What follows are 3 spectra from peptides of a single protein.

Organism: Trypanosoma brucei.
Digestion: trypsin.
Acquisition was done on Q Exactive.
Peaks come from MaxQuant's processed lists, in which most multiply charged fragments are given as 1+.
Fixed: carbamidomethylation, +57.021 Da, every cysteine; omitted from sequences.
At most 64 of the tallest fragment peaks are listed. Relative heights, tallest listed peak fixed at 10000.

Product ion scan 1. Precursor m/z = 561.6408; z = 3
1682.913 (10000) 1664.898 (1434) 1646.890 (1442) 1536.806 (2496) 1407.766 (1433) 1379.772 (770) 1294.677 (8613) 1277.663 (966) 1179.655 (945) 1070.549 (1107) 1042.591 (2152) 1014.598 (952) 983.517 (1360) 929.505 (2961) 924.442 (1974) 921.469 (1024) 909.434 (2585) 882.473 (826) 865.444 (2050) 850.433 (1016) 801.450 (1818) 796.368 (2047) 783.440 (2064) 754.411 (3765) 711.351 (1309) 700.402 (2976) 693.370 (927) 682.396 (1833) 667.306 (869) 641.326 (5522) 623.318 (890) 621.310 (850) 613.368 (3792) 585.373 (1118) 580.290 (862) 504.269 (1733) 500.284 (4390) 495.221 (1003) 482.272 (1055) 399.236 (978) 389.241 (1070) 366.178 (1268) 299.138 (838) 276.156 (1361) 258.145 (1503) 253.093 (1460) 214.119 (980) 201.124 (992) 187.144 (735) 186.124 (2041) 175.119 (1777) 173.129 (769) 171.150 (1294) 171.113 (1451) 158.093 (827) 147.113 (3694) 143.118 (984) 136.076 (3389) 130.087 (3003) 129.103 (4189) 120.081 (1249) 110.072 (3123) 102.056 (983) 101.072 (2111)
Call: RLETLSTQLHDIEK
How sure: 99%
Fragment annotation: 147.113 -> y1; 276.156 -> y2; 389.241 -> y3; 504.269 -> y4; 641.326 -> y5; 754.411 -> y6; 882.473 -> y7; 983.517 -> y8; 1070.549 -> y9; 399.236 -> b3; 500.284 -> b4; 613.368 -> b5; 700.402 -> b6; 801.450 -> b7; 929.505 -> b8; 1042.591 -> b9; 1179.655 -> b10; 1294.677 -> b11; 1407.766 -> b12; 1536.806 -> b13; 129.103 -> y1-H2O; 130.087 -> y1-NH3; 258.145 -> y2-H2O; 623.318 -> y5-H2O; 865.444 -> y7-NH3; 482.272 -> b4-H2O; 682.396 -> b6-H2O; 783.440 -> b7-H2O; 1277.663 -> b11-NH3; 585.373 -> a5; 1014.598 -> a9; 1379.772 -> a12; 1682.913 -> p; 173.129 -> internal LS-CO; 201.124 -> internal LS; 253.093 -> internal HD; 366.178 -> internal LHD; 495.221 -> internal HDIE; 101.072 -> immonium Q; 102.056 -> immonium E; 110.072 -> immonium H

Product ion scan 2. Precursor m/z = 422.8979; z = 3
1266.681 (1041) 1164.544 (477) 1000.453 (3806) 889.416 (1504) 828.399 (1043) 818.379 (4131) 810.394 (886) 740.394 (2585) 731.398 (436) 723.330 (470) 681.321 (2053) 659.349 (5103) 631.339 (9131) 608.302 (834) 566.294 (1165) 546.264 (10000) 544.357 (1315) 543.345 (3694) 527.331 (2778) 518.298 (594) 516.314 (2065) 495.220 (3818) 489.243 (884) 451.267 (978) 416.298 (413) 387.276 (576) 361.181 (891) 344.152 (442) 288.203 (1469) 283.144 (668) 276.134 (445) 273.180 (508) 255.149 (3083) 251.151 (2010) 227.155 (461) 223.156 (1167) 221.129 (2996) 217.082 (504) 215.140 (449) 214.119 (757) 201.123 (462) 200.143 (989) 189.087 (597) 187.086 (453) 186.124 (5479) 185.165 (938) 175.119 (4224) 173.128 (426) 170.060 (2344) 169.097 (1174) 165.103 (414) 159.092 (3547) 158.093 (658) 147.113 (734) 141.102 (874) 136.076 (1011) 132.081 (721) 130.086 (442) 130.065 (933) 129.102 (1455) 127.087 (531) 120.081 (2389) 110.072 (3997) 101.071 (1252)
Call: HLEDLDQLRK
How sure: 99%
Fragment annotation: 147.113 -> y1; 416.298 -> y3; 544.357 -> y4; 251.151 -> b2; 495.220 -> b4; 608.302 -> b5; 723.330 -> b6; 129.102 -> y1-H2O; 130.086 -> y1-NH3; 527.331 -> y4-NH3; 223.156 -> a2; 1266.681 -> p; 101.071 -> immonium Q; 110.072 -> immonium H

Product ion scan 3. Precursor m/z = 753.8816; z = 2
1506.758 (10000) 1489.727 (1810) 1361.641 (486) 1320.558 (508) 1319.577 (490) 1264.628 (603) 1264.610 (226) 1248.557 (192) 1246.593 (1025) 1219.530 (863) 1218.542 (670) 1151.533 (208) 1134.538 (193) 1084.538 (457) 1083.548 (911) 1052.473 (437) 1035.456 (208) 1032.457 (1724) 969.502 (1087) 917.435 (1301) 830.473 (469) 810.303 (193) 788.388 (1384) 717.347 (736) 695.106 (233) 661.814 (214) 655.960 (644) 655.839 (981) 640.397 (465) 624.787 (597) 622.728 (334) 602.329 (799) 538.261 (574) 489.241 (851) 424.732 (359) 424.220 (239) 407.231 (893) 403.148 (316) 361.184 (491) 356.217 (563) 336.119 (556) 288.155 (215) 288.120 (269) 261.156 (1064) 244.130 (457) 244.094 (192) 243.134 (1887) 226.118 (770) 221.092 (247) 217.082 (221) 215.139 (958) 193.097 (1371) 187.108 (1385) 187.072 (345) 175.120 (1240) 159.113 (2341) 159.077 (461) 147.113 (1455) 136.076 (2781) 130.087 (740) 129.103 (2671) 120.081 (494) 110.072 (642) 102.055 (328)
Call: LELVNREDNYNK
How sure: 99%
Fragment annotation: 147.113 -> y1; 261.156 -> y2; 424.220 -> y3; 538.261 -> y4; 1052.473 -> y8; 1151.533 -> y9; 1264.628 -> y10; 243.134 -> b2; 356.217 -> b3; 969.502 -> b8; 1083.548 -> b9; 1246.593 -> b10; 129.103 -> y1-H2O; 130.087 -> y1-NH3; 244.130 -> y2-NH3; 1035.456 -> y8-NH3; 215.139 -> a2; 1506.758 -> p; 102.055 -> immonium E; 136.076 -> immonium Y

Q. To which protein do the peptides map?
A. Protein FAM184A/B N-terminal domain-containing protein (Tb09.211.1230, Q38E32).

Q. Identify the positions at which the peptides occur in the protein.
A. RLETLSTQLHDIEK (328-341), HLEDLDQLRK (375-384), LELVNREDNYNK (954-965).

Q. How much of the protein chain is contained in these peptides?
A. Residues covered: 36; residues in the protein: 985; coverage: 4%.